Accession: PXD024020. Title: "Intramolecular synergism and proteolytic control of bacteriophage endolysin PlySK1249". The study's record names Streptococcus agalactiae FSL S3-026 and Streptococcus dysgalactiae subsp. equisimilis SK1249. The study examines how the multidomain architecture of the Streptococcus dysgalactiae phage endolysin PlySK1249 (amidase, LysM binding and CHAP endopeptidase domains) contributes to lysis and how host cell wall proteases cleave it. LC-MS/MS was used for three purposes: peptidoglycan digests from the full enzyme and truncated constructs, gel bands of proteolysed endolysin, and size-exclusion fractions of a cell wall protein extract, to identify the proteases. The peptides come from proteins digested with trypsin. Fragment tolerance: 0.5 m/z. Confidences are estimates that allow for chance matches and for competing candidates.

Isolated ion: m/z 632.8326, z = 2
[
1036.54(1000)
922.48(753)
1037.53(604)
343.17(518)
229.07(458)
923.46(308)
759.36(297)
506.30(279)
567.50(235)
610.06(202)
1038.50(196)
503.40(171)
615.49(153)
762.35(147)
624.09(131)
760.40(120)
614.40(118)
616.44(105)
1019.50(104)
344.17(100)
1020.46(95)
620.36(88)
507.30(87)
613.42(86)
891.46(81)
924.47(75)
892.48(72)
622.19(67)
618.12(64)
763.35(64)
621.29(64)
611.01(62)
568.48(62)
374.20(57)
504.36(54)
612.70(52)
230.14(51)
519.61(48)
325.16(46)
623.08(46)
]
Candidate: ILFEQGAYNPL
Posterior probability: 99%
Alternative assignments: n/a
Modified residues: none
Molecular formula: C60H89N13O17
Calculated mass: 1263.6499 Da
Mass error: +0.6 ppm
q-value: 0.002
Cleavage: one end was not made by the enzyme
Order not fixed by the main ion series: Q5-A7, P10-L11
Peak assignments: 229.07: y_2 | 325.16: y_3-H2O | 343.17: y_3 | 374.20: b_3 | 503.40: b_4 | 504.36: b_4+i | 506.30: y_4 | 507.30: y_4+i | 613.42: b_5-H2O | 614.40: b_5-NH3 | 624.09: parent-H2O^2 | 759.36: b_7 | 760.40: b_7+i | 762.35: y_7 | 763.35: y_7+i | 891.46: y_8 | 922.48: b_8 | 923.46: b_8+i | 1019.50: b_9-NH3 | 1036.54: b_9 | 1037.53: b_9+i | 1038.50: y_9